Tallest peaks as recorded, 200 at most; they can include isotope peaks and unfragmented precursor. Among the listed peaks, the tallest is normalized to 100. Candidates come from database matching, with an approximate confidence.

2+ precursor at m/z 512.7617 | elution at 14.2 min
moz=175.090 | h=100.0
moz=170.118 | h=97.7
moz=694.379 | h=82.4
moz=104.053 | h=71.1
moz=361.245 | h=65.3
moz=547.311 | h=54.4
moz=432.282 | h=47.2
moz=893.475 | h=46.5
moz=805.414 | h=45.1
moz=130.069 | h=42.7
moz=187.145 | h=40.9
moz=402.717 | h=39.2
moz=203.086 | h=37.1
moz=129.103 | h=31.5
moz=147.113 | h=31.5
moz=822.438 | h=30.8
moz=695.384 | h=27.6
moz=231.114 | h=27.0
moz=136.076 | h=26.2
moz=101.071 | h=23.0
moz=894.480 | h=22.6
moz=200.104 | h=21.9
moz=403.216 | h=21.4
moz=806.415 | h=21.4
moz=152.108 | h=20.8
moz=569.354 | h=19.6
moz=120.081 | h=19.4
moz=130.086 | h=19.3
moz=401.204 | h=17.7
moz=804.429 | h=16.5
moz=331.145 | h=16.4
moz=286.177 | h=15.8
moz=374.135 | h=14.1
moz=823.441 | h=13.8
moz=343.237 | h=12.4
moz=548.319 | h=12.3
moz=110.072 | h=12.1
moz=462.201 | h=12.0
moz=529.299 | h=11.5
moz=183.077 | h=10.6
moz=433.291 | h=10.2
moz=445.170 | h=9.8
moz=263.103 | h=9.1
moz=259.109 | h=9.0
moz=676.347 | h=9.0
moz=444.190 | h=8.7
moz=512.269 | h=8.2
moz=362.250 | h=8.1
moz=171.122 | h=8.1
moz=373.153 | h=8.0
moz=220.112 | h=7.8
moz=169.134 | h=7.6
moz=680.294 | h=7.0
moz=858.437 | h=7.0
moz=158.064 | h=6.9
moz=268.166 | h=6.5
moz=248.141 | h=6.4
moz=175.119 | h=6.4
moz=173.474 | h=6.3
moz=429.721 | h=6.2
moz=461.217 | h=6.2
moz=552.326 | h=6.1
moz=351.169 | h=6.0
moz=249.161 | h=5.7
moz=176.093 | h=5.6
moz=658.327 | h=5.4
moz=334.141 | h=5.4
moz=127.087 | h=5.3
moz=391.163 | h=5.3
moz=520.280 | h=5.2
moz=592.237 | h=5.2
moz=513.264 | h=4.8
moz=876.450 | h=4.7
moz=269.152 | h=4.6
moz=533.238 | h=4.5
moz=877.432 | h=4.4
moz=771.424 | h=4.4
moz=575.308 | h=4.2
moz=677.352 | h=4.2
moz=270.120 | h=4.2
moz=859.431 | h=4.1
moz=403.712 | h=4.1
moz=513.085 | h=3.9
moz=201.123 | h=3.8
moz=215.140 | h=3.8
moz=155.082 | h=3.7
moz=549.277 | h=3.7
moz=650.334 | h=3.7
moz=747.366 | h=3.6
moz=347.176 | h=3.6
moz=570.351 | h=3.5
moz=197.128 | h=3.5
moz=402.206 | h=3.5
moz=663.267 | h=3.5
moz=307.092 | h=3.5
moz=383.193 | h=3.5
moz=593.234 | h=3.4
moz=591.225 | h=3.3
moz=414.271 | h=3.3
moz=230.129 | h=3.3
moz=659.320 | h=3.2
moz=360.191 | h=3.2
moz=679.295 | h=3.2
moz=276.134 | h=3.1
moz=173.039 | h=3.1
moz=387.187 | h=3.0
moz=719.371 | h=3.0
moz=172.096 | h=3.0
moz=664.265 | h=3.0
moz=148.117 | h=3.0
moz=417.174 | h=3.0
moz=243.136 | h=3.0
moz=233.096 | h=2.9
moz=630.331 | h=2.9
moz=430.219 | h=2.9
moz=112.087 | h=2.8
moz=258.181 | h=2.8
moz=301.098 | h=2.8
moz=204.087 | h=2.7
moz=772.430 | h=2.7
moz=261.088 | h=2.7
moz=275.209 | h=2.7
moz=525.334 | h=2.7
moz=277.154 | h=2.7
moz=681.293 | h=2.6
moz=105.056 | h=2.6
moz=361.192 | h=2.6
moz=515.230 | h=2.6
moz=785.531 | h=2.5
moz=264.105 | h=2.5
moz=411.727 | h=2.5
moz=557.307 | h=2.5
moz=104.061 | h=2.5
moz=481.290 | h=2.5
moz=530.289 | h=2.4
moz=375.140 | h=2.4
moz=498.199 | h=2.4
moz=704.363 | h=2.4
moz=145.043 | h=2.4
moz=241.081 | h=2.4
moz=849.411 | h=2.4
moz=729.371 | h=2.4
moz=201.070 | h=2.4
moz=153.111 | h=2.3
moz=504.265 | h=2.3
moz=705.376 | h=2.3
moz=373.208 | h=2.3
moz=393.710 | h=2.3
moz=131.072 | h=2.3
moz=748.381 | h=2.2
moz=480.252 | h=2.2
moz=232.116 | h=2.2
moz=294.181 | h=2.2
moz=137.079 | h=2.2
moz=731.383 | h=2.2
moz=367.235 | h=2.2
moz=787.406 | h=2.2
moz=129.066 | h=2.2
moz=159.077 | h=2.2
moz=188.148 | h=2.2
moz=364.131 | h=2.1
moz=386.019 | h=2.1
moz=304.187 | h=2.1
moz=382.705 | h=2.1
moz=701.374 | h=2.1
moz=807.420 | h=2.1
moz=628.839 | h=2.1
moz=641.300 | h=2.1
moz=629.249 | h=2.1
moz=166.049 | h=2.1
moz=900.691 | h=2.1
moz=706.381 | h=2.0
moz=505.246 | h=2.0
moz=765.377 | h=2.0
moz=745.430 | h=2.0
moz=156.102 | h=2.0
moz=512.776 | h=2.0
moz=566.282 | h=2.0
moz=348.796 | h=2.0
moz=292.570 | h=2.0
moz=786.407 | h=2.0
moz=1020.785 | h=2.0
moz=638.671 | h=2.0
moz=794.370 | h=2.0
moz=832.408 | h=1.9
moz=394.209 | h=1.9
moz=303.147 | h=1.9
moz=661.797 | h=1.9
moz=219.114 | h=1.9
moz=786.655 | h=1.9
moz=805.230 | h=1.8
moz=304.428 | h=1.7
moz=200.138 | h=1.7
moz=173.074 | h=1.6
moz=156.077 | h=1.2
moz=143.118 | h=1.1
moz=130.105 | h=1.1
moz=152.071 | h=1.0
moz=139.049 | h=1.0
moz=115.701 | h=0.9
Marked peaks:
y1 147.113
y2 361.245
y3 432.282
y4 547.311
y5 694.379
y6 822.438
y6 2+ 411.727
y7 893.475
b2 203.086
b3 331.145
y1-H2O 129.103
y1-NH3 130.086
y2-H2O 343.237
y3-H2O 414.271
y4-H2O 529.299
y4-NH3 530.289
y6-H2O 804.429
y6-NH3 805.414
y6-H2O 2+ 402.717
y7-NH3 876.450
a2 175.090
a3 303.147
internal AQ 200.104
internal QF-CO 248.141
internal AK[+86.0368]-CO 258.181
internal FD 263.103
internal QF 276.134
internal AK[+86.0368] 286.177
internal FDA 334.141
internal QFD 391.163
internal DAK[+86.0368] 401.204
internal AQFD 462.201
Imm-Q 101.071
Imm-M 104.053
Imm-F 120.081
Imm-M iso1 105.056
y1-H2O iso1 130.105
y1 iso1 148.117
a2 iso1 176.093
b2 iso1 204.087
internal FD iso1 264.105
y2 iso1 362.250
internal DAK[+86.0368] iso1 402.206
y6-H2O 2+ iso1 403.216
y4 iso1 548.319
y5 iso1 695.384
y6-NH3 iso1 806.415
y6-NH3 iso2 807.420
y6 iso1 823.441
y7 iso1 894.480
Proposed peptide: MAQFDAK[+86.0368]K (90%)
Modifications: hydroxyisobutyrylation on K7
Elemental formula: C45H73N11O14S
Calculated monoisotopic mass: 1023.5059 Da
Mass error: +2.9 ppm
Bonds covered: 7 of 7
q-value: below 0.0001
From protein: Elongation factor 1-gamma (Eef1g, Q9D8N0)
Position in protein: 213-220

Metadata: The sample comes from Mus musculus. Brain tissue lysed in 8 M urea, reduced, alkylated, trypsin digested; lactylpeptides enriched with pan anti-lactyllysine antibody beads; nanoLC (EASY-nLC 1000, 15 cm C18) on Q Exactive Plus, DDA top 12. Cleavage enzyme: trypsin. Instrument and fragmentation method: Q Exactive Plus, HCD.